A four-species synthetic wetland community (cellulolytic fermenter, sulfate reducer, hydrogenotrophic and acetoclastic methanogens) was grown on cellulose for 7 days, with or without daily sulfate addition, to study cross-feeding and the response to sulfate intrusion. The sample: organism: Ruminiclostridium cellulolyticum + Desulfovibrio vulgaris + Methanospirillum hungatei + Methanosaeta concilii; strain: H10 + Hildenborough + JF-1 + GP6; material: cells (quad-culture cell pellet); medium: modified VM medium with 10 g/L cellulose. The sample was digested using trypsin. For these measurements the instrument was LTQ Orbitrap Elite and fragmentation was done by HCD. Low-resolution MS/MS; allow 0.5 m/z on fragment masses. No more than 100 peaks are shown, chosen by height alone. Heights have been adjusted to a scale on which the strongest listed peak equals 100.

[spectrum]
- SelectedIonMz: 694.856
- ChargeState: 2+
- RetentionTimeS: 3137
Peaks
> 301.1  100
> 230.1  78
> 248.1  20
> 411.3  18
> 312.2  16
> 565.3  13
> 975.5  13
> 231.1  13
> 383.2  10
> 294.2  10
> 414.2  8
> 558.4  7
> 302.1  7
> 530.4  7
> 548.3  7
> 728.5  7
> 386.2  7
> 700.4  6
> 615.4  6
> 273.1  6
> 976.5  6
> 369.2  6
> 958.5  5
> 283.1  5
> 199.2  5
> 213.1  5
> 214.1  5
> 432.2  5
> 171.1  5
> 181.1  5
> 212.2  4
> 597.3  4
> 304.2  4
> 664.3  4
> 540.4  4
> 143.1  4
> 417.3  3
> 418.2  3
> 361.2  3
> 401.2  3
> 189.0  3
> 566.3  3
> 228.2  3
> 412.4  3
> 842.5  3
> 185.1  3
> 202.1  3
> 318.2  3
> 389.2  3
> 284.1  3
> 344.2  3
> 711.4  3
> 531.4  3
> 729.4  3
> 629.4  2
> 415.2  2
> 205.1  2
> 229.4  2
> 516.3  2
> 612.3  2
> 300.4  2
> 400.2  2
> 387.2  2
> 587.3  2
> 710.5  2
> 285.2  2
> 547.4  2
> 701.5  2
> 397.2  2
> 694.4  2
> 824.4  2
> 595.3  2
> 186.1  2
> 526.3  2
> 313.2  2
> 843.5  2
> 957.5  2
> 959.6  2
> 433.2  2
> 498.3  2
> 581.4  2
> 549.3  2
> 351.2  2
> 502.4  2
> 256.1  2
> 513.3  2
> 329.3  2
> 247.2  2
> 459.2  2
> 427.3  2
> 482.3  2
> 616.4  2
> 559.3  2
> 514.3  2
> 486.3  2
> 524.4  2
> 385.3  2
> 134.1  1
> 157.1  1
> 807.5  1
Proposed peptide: DNAIPTLVFGLND (99%)
Chemical formula: C62H97N15O21 | Intensity explained: 55% | Bond coverage: 10 of 12 | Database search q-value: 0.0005 | Taxon: Ruminiclostridium cellulolyticum
Fragment ions:
* 301.1 = b3
* 230.1 = b2
* 248.1 = y2
* 565.3 = y5
* 975.5 = y9
* 414.2 = b4
* 548.3 = y5-NH3
* 386.2 = a4
* 273.1 = a3
* 976.5 = y9 13C
* 958.5 = y9-NH3
* 283.1 = b3-H2O
* 213.1 = b2-NH3
* 212.2 = b2-H2O
* 664.3 = y6
* 418.2 = y4
* 361.2 = y3
* 401.2 = y4-NH3
* 566.3 = y5 13C
* 202.1 = a2
* 344.2 = y3-NH3
* 415.2 = b4 13C
* 612.3 = b6
* 400.2 = y4-H2O
* 397.2 = b4-NH3
* 824.4 = b8
* 595.3 = b6-NH3
* 959.6 = y9-NH3 13C
* 549.3 = y5-NH3 13C
* 134.1 = y1